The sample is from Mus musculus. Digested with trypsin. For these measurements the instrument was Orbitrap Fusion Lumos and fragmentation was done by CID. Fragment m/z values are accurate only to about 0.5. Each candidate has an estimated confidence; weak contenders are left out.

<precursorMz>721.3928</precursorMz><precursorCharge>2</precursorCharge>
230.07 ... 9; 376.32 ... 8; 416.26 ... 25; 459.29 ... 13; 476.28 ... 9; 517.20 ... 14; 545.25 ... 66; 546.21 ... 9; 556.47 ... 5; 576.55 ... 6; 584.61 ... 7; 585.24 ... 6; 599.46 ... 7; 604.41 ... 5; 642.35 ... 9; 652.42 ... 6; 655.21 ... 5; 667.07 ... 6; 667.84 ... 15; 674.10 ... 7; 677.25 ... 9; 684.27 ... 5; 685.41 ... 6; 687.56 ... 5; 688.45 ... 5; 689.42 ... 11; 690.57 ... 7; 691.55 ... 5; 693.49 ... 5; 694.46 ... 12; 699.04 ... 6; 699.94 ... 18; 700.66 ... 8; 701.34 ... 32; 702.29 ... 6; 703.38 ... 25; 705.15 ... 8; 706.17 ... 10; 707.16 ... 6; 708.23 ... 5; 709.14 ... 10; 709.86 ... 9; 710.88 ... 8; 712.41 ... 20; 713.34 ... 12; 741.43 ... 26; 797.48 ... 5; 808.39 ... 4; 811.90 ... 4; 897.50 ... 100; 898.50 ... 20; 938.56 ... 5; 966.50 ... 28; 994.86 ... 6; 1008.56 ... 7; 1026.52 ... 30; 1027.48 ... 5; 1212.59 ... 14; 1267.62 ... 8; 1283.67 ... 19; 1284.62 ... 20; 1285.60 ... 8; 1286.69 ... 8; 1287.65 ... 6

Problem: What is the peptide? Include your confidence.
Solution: [+229.1629]-WEPVPGAPGFR
ID confidence: 0.99

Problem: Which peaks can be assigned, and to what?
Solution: {"416.26": "b1", "459.29": "y4-NH3", "476.28": "y4", "517.20": "a2", "545.25": "b2", "546.21": "b2+i", "604.41": "y6", "642.35": "b3", "684.27": "y7-NH3", "701.34": "y7", "702.29": "y7+i", "712.41": "prec-H2O(2+)", "741.43": "b4", "897.50": "y9", "898.50": "y9+i", "938.56": "a7", "966.50": "b7", "1008.56": "y10-H2O", "1026.52": "y10", "1027.48": "y10+i", "1267.62": "b10"}

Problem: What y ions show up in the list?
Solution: y4, y6, y7, y9 and y10.